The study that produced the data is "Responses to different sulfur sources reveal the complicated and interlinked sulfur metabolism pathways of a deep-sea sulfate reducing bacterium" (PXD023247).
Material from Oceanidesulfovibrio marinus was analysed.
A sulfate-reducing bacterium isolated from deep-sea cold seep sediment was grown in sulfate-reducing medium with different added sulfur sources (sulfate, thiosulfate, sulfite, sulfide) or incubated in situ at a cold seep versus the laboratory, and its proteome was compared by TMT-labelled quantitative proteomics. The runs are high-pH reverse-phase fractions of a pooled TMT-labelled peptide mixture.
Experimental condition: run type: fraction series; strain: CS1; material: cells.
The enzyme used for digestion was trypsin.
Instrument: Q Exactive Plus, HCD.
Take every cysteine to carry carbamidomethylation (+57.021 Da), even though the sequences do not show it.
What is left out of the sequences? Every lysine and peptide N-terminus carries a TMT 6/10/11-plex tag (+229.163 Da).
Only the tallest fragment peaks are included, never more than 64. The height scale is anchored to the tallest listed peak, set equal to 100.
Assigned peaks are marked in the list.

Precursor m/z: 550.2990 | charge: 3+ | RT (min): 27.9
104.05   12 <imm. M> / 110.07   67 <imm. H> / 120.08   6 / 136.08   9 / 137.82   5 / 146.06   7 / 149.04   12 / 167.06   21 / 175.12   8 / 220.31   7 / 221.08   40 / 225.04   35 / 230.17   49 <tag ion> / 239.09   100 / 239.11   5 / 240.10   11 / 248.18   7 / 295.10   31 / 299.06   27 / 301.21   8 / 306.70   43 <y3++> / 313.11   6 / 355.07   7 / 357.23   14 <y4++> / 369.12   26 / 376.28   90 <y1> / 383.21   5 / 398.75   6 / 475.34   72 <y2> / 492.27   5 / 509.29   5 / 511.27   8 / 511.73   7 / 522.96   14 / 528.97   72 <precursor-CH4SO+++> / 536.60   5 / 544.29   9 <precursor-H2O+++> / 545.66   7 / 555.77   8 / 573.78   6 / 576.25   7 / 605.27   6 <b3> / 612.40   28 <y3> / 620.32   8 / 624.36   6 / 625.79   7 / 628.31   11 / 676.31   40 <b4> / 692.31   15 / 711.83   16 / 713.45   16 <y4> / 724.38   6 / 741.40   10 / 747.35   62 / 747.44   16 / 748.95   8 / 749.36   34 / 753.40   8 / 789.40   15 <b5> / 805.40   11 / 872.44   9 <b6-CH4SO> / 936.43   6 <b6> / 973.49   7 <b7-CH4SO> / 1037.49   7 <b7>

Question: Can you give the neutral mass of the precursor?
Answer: The expression (m/z − 1.00728) × 3 evaluates to 1647.875 Da.

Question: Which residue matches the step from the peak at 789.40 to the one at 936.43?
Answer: A difference of 147.03 is observed; it matches methionine (M) with oxidation, residue mass 147.04.

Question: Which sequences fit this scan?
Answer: MDEAIM[Oxidation]THVK
Match confidence: probable

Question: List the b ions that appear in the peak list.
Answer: b3, b4, b5, b6 and b7.